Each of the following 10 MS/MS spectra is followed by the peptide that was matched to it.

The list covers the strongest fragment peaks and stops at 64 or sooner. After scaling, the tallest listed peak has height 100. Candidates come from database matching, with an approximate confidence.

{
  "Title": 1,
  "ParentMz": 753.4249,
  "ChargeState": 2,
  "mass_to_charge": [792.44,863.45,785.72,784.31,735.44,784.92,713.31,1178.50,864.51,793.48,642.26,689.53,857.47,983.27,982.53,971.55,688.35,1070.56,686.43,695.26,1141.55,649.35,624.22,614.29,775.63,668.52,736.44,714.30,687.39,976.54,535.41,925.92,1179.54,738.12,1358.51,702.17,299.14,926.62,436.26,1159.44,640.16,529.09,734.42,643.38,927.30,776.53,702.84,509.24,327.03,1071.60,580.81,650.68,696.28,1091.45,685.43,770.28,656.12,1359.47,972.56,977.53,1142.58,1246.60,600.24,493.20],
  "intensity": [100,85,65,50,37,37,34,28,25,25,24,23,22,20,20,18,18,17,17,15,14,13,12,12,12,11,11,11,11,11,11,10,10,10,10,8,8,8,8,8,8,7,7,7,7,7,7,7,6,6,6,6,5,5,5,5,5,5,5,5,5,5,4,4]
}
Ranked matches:
* GIGHAVNPSNSLVLK - 0.90
PTMs: none; Precursor error: -0.6 ppm; Explained intensity: 13%; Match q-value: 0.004; Measured neutral mass: 1504.835 Da
Peak identities: {"436.26": "b5", "535.41": "b6", "649.35": "b7", "668.52": "y13++", "857.47": "y8", "971.55": "y9", "972.56": "y9 isotope", "1070.56": "y10", "1071.60": "y10 isotope", "1141.55": "y11", "1142.58": "y11 isotope", "1246.60": "b13"}

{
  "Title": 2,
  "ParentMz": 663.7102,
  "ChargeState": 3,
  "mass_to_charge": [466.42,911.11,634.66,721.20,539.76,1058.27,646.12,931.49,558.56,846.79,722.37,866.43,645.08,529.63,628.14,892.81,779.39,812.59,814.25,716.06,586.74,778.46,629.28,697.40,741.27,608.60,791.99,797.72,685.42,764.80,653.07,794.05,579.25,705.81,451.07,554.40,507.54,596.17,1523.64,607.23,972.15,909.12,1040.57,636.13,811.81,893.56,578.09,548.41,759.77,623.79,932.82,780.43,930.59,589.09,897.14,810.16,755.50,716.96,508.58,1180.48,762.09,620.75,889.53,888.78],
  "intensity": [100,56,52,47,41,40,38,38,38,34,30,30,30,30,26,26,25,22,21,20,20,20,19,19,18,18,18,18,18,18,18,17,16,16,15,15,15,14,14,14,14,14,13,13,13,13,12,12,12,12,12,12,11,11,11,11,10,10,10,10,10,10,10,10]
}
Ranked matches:
* LVAGVGVESVFPLYSPNIK - 0.90
PTMs: none; Precursor error: +5.3 ppm; Explained intensity: 34%; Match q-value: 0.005; Measured neutral mass: 1988.109 Da
Peak identities: {"466.42": "y8++", "529.63": "b11++", "539.76": "y9++", "558.56": "y5", "578.09": "b12++ or b7-H2O", "589.09": "y10++", "596.17": "b7", "634.66": "b13++", "697.40": "y12++ or a8", "721.20": "y6", "759.77": "b15++", "888.78": "y17++", "931.49": "y8", "1058.27": "b11"}

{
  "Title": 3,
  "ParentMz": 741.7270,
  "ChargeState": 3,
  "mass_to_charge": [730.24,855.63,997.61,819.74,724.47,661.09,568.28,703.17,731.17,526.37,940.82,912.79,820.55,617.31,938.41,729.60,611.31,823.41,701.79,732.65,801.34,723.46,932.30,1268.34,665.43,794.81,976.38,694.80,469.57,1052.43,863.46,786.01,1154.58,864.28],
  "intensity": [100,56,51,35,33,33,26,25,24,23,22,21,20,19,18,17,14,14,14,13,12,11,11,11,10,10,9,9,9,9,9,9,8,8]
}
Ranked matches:
* QTIGNAC[+57.0215]GTVGIIHAIGNALSR - 0.99
PTMs: carbamidomethylation on C7; Precursor error: +0.1 ppm; Explained intensity: 65%; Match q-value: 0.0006; Measured neutral mass: 2222.159 Da
Peak identities: {"526.37": "y10++", "611.31": "y12++", "617.31": "y6", "661.09": "y13++", "665.43": "y20+++", "730.24": "y7", "731.17": "y7 isotope", "794.81": "b16-H2O++", "801.34": "y8", "819.74": "y16++", "823.41": "b17-H2O++", "855.63": "y17++", "912.79": "y18++", "938.41": "y9", "940.82": "y19++", "997.61": "y20++"}

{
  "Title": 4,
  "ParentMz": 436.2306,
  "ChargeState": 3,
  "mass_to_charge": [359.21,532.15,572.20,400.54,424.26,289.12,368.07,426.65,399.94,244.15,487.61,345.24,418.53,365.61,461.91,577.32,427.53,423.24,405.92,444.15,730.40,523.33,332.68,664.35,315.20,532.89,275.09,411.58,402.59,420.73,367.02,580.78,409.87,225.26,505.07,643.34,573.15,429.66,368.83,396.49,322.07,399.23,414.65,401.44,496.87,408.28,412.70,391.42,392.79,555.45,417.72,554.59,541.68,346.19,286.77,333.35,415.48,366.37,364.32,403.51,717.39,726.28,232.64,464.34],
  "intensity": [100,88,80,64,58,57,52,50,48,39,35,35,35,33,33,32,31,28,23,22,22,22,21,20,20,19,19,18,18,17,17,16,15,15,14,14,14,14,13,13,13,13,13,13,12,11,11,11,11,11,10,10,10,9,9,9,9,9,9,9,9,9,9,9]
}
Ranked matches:
* SHAAPLSAQEAPK - 0.99
PTMs: none; Precursor error: +1.7 ppm; Explained intensity: 37%; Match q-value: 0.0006; Measured neutral mass: 1305.670 Da
Peak identities: {"232.64": "b5++", "244.15": "y2", "289.12": "b6++", "315.20": "y3", "332.68": "b7++", "365.61": "y7++", "368.07": "b8++", "444.15": "y4", "496.87": "b10++", "532.15": "b11++", "572.20": "y5", "573.15": "y5 isotope", "577.32": "b6", "580.78": "b12++", "643.34": "y6", "664.35": "b7", "717.39": "b8-H2O", "730.40": "y7"}

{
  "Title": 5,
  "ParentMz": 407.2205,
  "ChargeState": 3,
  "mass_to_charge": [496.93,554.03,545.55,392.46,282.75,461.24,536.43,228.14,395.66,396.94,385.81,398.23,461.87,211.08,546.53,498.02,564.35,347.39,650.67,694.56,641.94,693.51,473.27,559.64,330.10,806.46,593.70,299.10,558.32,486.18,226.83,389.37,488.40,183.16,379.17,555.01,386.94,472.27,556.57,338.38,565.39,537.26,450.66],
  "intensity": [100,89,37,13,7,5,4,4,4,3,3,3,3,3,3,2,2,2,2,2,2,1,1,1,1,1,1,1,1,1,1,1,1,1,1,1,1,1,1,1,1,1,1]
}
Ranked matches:
* INADLENFRK - 0.99
PTMs: none; Precursor error: +3.3 ppm; Explained intensity: 67%; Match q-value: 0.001; Measured neutral mass: 1218.640 Da
Peak identities: {"211.08": "b2-NH3", "228.14": "b2", "282.75": "y4++", "347.39": "y5++", "385.81": "b7++", "461.24": "y7++", "496.93": "y8++", "554.03": "y9++", "564.35": "y4", "565.39": "y4 isotope"}

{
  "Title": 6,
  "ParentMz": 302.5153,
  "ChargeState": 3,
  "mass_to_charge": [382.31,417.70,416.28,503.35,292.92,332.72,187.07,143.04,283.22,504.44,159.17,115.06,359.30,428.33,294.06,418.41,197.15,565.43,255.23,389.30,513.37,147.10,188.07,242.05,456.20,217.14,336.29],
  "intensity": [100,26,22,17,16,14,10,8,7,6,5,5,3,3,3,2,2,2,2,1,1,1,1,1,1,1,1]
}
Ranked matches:
* AAVVHGPVR - 0.99
PTMs: none; Precursor error: -0.2 ppm; Explained intensity: 62%; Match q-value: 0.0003; Measured neutral mass: 904.524 Da
Peak identities: {"115.06": "a2", "143.04": "b2", "283.22": "y5++", "332.72": "y6++", "382.31": "y7++", "417.70": "y8++", "428.33": "y4"}

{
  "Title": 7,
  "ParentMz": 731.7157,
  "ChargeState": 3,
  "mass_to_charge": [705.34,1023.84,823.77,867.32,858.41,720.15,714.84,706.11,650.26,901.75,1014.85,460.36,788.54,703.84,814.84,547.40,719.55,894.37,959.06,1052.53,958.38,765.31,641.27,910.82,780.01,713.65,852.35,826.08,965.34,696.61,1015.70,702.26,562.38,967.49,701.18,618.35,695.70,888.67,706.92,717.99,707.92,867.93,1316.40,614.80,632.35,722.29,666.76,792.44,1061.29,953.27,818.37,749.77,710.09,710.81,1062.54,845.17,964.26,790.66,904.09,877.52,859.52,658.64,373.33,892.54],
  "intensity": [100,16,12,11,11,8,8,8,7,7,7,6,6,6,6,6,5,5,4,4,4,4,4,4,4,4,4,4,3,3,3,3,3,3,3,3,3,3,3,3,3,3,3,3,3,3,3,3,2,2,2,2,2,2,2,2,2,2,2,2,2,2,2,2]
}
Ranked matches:
* QHTLPSGGVTYSAEFASSILK - 0.99
PTMs: none; Precursor error: +6.3 ppm; Explained intensity: 26%; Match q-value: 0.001; Measured neutral mass: 2192.125 Da
Peak identities: {"373.33": "y3", "460.36": "y4", "547.40": "y5", "614.80": "b12++", "618.35": "y6", "714.84": "b14++", "788.54": "b15++", "823.77": "b16++", "858.41": "b17-H2O++", "867.32": "b17++", "894.37": "y8", "967.49": "b19++", "1023.84": "b20++", "1052.53": "y10"}

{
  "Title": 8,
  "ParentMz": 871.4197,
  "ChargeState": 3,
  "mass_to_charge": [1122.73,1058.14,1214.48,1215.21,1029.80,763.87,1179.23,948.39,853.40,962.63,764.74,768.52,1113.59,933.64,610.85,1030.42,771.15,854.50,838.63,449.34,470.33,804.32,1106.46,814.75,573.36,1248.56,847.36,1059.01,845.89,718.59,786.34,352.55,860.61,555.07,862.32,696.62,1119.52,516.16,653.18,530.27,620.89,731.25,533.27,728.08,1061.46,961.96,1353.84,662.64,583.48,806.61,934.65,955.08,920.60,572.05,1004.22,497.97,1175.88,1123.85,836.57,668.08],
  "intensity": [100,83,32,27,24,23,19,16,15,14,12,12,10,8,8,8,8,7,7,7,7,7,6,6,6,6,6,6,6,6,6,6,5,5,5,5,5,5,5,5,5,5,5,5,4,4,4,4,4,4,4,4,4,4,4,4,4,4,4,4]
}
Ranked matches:
* LAALEGYEMVSNDEKDEPFVLDK - 0.99
PTMs: none; Precursor error: +0.4 ppm; Explained intensity: 50%; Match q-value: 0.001; Measured neutral mass: 2611.237 Da
Peak identities: {"668.08": "y11++", "768.52": "y13++", "948.39": "y16++ or b17++", "962.63": "y8", "1029.80": "y17++", "1058.14": "y18++", "1113.59": "y19-H2O++", "1119.52": "b20++", "1122.73": "y19++", "1179.23": "y20++", "1214.48": "y21++"}

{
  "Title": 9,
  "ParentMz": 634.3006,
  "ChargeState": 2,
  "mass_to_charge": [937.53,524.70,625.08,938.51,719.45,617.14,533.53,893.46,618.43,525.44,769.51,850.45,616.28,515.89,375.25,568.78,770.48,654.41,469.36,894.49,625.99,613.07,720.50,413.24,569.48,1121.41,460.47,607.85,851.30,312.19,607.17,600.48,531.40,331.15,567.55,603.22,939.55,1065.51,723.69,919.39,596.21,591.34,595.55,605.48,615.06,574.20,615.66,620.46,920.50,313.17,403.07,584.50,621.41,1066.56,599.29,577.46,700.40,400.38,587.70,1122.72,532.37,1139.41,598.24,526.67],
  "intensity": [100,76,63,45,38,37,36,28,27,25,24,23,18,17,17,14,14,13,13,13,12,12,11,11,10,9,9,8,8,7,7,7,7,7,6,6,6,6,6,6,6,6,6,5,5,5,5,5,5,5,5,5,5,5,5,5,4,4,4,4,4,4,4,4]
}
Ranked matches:
* MAQSMTSRPMK - 0.99
PTMs: none; Precursor error: -1.3 ppm; Explained intensity: 52%; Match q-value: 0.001; Measured neutral mass: 1266.587 Da
Peak identities: {"331.15": "b3", "375.25": "y3", "460.47": "y8-H2O++", "469.36": "y8++", "531.40": "y4", "533.53": "y9++", "568.78": "y10++", "618.43": "y5", "625.08": "prec-H2O++", "719.45": "y6", "720.50": "y6 isotope", "850.45": "y7", "851.30": "y7 isotope", "893.46": "b8", "894.49": "b8 isotope", "937.53": "y8", "938.51": "y8 isotope", "1065.51": "y9", "1066.56": "y9 isotope", "1121.41": "b10"}

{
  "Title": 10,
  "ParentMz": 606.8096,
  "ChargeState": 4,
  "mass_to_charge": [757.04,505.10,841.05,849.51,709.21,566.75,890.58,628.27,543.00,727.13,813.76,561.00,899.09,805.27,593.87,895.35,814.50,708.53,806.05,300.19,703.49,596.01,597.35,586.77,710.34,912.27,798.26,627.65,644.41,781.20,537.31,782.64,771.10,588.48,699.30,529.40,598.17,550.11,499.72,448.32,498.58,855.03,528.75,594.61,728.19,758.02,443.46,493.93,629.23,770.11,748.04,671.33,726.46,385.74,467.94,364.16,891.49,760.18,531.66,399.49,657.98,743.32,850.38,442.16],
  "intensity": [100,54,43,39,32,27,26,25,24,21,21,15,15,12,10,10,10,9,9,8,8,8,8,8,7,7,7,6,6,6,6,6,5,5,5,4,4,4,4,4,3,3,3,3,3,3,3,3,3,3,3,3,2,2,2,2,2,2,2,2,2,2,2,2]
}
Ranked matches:
* LWNDVVANPQDWTDNRPQKK - 0.99
PTMs: none; Precursor error: +4.6 ppm; Explained intensity: 59%; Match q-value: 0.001; Measured neutral mass: 2423.209 Da
Peak identities: {"300.19": "b2", "505.10": "y12+++", "543.00": "y13+++", "566.75": "y14+++", "628.27": "b5", "629.23": "b5 isotope", "644.41": "y10++", "708.53": "y11++", "709.21": "y18+++", "727.13": "b6", "728.19": "b6 isotope", "757.04": "y12++", "798.26": "b7", "813.76": "y13++", "849.51": "y14++", "895.35": "b8-NH3", "899.09": "y15++"}

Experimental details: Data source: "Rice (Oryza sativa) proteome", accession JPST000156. The sample was sourced from Oryza sativa. Tryptic digests of cultured rice cell proteins, optionally fractionated by SCX or IEF; nanoLC-MS/MS on an LTQ Orbitrap hybrid ion trap-orbitrap. The protease here was trypsin. Note that the instrument was LTQ Orbitrap. Fragment m/z values are accurate only to about 0.5.